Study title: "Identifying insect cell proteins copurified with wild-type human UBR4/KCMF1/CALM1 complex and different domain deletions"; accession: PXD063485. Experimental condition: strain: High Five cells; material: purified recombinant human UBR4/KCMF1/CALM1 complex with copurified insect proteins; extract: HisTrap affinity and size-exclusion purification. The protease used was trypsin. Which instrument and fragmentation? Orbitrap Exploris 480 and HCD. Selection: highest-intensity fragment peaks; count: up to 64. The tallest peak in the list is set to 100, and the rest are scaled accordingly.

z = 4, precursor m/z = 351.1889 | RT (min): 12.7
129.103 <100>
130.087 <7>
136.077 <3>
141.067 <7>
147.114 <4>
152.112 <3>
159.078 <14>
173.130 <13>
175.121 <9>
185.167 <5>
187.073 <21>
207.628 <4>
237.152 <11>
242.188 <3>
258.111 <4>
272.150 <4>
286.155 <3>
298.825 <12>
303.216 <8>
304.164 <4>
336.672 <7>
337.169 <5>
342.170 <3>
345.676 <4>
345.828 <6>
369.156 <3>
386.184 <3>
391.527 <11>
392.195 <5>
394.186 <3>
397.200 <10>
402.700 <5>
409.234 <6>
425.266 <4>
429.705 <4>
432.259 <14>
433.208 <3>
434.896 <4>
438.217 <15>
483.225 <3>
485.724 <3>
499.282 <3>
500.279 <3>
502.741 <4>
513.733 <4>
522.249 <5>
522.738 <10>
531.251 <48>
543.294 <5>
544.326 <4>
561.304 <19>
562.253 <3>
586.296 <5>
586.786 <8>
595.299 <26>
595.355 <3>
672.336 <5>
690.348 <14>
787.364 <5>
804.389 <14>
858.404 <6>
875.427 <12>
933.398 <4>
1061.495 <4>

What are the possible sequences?
VLKGEANEEERK
Confidence: near certain, 99%

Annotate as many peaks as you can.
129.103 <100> y1-H2O
130.087 <7> y1-NH3
136.077 <3> ?
141.067 <7> ?
147.114 <4> y1
152.112 <3> y2++
159.078 <14> int GE-CO
173.130 <13> ?
175.121 <9> ?
185.167 <5> a2
187.073 <21> int GE
207.628 <4> y3-H2O++
237.152 <11> ?
242.188 <3> int LK
258.111 <4> int GEA
272.150 <4> y4-H2O++
286.155 <3> int ER
298.825 <12> ?
303.216 <8> y2
304.164 <4> ?
336.672 <7> y5-H2O++
337.169 <5> ?
342.170 <3> ?
345.676 <4> y5++
345.828 <6> ?
369.156 <3> ?
386.184 <3> ?
391.527 <11> ?
392.195 <5> ?
394.186 <3> y6-NH3++
397.200 <10> y10+++
402.700 <5> y6++
409.234 <6> ?
425.266 <4> ?
429.705 <4> y7-NH3++
432.259 <14> y3
433.208 <3> ?
434.896 <4> y11+++
438.217 <15> y7++
483.225 <3> ?
485.724 <3> ?
499.282 <3> ?
500.279 <3> ?
502.741 <4> y8++
513.733 <4> ?
522.249 <5> y9-H2O++
522.738 <10> y9-NH3++
531.251 <48> y9++
543.294 <5> y4-H2O
544.326 <4> ?
561.304 <19> y4
562.253 <3> ?
586.296 <5> y10-H2O++
586.786 <8> y10-NH3++
595.299 <26> y10++
595.355 <3> ?
672.336 <5> y5-H2O
690.348 <14> y5
787.364 <5> y6-NH3
804.389 <14> y6
858.404 <6> y7-NH3
875.427 <12> y7
933.398 <4> ?
1061.495 <4> y9

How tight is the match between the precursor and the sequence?
The calculated m/z comes out at 351.1888, for an error of +0.4 ppm.

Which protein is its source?
60S ribosomal protein L13 (LOC113497028, A0A7E5VV98), residues 132 to 143.